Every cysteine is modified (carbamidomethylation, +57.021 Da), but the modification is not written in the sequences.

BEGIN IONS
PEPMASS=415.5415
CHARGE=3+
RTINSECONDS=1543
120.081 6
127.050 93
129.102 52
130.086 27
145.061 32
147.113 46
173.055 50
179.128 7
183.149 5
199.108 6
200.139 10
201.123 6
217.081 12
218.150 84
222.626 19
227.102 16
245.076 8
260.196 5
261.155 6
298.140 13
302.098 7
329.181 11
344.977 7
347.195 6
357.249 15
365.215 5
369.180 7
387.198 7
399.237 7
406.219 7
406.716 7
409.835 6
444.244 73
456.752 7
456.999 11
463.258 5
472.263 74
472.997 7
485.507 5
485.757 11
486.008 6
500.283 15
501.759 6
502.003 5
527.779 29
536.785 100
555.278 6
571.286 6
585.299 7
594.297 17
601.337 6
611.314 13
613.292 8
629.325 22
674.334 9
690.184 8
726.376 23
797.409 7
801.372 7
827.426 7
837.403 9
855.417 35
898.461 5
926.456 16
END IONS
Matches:
1) GDELRTEPEAK - 0.99
Modified residues: none; Monoisotopic mass: 1243.6044 Da; Backbone bonds with an ion: 8 of 10; Species: Homo sapiens
Peak identities: 129.102 is y1-H2O+; 130.086 is y1-NH3+; 145.061 is a2+; 147.113 is y1+; 173.055 is b2+; 199.108 is internal-EP-CO; 200.139 is y2-H2O+; 201.123 is y2-NH3+; 217.081 is internal-DE-CO; 218.150 is y2+; 222.626 is y4++; 227.102 is internal-EP; 245.076 is internal-DE; 298.140 is internal-PEA; 302.098 is b3+; 329.181 is y3-H2O+; 347.195 is y3+; 387.198 is internal-RTE; 399.237 is internal-ELR; 406.716 is y7-H2O++; 444.244 is y4+; 463.258 is y8-H2O++; 472.263 is y8++; 500.283 is internal-ELRT; 527.779 is y9-H2O++; 536.785 is y9++; 555.278 is y5-H2O+; 571.286 is b5+; 585.299 is y10-H2O++; 594.297 is y10++; 674.334 is y6+; 801.372 is b7+

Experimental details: Organism(s): Homo sapiens. Dissociation method: HCD.